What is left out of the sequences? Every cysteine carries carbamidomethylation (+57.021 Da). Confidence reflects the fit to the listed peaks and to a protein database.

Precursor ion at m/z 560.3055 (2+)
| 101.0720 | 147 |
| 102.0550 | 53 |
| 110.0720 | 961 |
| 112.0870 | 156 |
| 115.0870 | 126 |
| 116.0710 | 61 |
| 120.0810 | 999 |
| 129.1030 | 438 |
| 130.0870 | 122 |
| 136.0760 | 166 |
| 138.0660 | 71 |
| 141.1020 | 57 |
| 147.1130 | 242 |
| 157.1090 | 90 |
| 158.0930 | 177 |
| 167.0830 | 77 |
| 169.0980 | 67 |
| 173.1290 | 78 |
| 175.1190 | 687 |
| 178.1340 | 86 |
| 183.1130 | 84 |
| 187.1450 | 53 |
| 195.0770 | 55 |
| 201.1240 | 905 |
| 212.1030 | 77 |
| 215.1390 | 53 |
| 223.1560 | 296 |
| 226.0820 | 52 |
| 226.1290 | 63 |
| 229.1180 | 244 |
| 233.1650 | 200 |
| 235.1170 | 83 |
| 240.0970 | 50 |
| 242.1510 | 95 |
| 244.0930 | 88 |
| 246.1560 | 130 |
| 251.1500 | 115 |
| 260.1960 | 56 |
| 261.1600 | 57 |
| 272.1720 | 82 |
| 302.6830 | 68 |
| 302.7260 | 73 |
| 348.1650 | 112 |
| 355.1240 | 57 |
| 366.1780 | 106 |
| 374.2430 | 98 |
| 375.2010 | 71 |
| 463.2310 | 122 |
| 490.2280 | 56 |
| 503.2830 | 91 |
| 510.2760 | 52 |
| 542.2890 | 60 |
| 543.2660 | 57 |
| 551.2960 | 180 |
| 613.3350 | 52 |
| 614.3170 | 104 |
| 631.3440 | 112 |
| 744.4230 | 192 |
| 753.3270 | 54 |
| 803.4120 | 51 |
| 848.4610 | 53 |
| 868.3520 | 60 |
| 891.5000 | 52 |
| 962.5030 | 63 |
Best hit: DLFLQENLK (confident, 99%)
Mods: none; Calculated monoisotopic mass: 1118.5972 Da; Protein: Protein arg-6, mitochondrial (arg-6, P54898); Protein positions: 152-160; Measured neutral mass: 1118.596 Da
Labelled peaks:
| 101.0720 | 147 | <imm. Q>
| 102.0550 | 53 | <imm. E>
| 110.0720 | 961 | <?>
| 112.0870 | 156 | <?>
| 115.0870 | 126 | <?>
| 116.0710 | 61 | <?>
| 120.0810 | 999 | <imm. F>
| 129.1030 | 438 | <y1-H2O>
| 130.0870 | 122 | <y1-NH3>
| 136.0760 | 166 | <?>
| 138.0660 | 71 | <?>
| 141.1020 | 57 | <?>
| 147.1130 | 242 | <y1>
| 157.1090 | 90 | <?>
| 158.0930 | 177 | <?>
| 167.0830 | 77 | <?>
| 169.0980 | 67 | <?>
| 173.1290 | 78 | <?>
| 175.1190 | 687 | <?>
| 178.1340 | 86 | <?>
| 183.1130 | 84 | <?>
| 187.1450 | 53 | <?>
| 195.0770 | 55 | <?>
| 201.1240 | 905 | <a2>
| 212.1030 | 77 | <?>
| 215.1390 | 53 | <?>
| 223.1560 | 296 | <?>
| 226.0820 | 52 | <?>
| 226.1290 | 63 | <?>
| 229.1180 | 244 | <b2>
| 233.1650 | 200 | <?>
| 235.1170 | 83 | <?>
| 240.0970 | 50 | <?>
| 242.1510 | 95 | <?>
| 244.0930 | 88 | <?>
| 246.1560 | 130 | <?>
| 251.1500 | 115 | <?>
| 260.1960 | 56 | <y2>
| 261.1600 | 57 | <?>
| 272.1720 | 82 | <?>
| 302.6830 | 68 | <?>
| 302.7260 | 73 | <?>
| 348.1650 | 112 | <?>
| 355.1240 | 57 | <?>
| 366.1780 | 106 | <?>
| 374.2430 | 98 | <y3>
| 375.2010 | 71 | <?>
| 463.2310 | 122 | <?>
| 490.2280 | 56 | <?>
| 503.2830 | 91 | <y4>
| 510.2760 | 52 | <?>
| 542.2890 | 60 | <?>
| 543.2660 | 57 | <?>
| 551.2960 | 180 | <parent-H2O^2>
| 613.3350 | 52 | <y5-H2O>
| 614.3170 | 104 | <y5-NH3>
| 631.3440 | 112 | <y5>
| 744.4230 | 192 | <y6>
| 753.3270 | 54 | <?>
| 803.4120 | 51 | <?>
| 848.4610 | 53 | <?>
| 868.3520 | 60 | <?>
| 891.5000 | 52 | <y7>
| 962.5030 | 63 | <?>

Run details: The sample was taken from Neurospora crassa. Digest: trypsin. Acquisition instrument: Q Exactive.